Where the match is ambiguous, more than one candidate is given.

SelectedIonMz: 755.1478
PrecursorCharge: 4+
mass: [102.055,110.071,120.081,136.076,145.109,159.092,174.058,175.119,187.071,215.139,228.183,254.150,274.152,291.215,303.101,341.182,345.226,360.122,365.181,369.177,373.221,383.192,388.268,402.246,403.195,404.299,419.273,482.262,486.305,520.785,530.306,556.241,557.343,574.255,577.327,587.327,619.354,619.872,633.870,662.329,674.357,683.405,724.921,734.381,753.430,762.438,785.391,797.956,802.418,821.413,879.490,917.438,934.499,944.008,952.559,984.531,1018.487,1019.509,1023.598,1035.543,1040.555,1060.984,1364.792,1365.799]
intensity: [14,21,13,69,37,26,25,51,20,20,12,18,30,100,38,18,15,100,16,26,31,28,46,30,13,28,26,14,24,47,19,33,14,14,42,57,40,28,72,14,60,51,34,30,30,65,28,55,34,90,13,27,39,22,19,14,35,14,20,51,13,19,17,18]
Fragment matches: y(1) 175.12; y(3) 345.23; y(4) 402.25; y(6) 530.31; y(7) 587.33; y(8) 674.36; y(9) 802.42; y(10) 917.44; y(11) 1018.49; b(1) 274.15; b(2) 403.20; b(6) 1040.56; b(6)++ 520.79; b(7)++ 577.33; b(8)++ 633.87; b(9) 1365.80; b(9)++ 683.41; b(11)++ 762.44; b(12)++ 797.96; b(13)++ 879.49; b(14)++ 944.01; y(9)-NH3 785.39; b(10)-H2O++ 724.92; b(11)-H2O++ 753.43; internal IT 215.14; Imm-E 102.06; Imm-H 110.07; Imm-Y 136.08; cleaved tag 145.11
Putative IDs:
1. [+144.1021]-EEIHK[+144.1021]DLLVTGAYEITDQSGGAGGLR - 99%
Explained intensity: 49%; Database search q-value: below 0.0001; Precursor neutral mass: 3016.562 Da

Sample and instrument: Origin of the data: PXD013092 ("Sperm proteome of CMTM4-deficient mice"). Organism of origin: Mus musculus. Sample details: material: sperm; itraq mix: Cmtm4 knockout and wild type. Digestion: trypsin. Run on Q Exactive.